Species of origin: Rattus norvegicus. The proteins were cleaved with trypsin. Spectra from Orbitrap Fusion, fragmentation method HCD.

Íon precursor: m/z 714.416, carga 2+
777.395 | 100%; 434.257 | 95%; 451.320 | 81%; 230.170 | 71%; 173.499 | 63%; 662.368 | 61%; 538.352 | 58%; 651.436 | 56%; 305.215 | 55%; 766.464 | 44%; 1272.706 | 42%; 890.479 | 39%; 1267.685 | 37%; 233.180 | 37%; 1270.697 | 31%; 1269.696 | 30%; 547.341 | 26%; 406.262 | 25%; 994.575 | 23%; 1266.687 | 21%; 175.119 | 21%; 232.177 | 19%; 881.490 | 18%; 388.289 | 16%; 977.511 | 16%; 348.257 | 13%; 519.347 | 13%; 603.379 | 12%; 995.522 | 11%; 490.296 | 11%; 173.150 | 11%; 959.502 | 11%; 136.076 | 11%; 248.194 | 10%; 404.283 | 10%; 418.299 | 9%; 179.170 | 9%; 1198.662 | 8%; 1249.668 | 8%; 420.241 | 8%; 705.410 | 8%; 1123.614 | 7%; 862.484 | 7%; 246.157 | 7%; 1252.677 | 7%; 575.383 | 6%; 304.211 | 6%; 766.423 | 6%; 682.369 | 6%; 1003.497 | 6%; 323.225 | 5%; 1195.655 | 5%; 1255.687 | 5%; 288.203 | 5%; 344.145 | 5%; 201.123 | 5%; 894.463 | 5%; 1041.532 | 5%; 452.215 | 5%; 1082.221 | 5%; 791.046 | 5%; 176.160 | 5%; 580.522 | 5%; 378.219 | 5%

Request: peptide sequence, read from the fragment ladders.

The precursor m/z of 714.416 at charge 2+ translates to a neutral mass of 1426.817 Da.

Here is the y series, read from the C-terminus and starting from water plus a proton (19.018):
y1 451.320: +432.302 = K(+304.21)
y2 538.352: +87.032 = S
y3 651.436: +113.084 = L/I
y4 766.464: +115.028 = D
y5 881.490: +115.026 = D
y6 994.575: +113.085 = L/I
Gap between the last y ion and the whole peptide (MH+): 433.25 = E with the terminal +304.21

The b ions, taken from the N-terminus, build up from a proton (1.007):
b1 434.257: +433.250 = E with the terminal +304.21
b2 547.341: +113.084 = L/I
b3 662.368: +115.027 = D
b4 777.395: +115.027 = D
b5 890.479: +113.084 = L/I
b6 977.511: +87.032 = S
From the final b ion to the whole peptide (MH+ minus water): 432.30 = K(+304.21)

Matched to [TMTpro]-ELDDLSK[TMTpro], 1426.816 Da calc. The masses do not tell L from I, so that choice is not read from the ladders.

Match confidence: near certain, 99%
Labelled peaks:
201.123 int. LS
305.215 cleaved tag
344.145 int. LDD
406.262 a1
434.257 b1
451.320 y1
519.347 a2
538.352 y2
547.341 b2
651.436 y3
662.368 b3
705.410 parent-H2O^2
766.464 y4
777.395 b4
862.484 a5
881.490 y5
890.479 b5
959.502 b6-H2O
977.511 b6
994.575 y6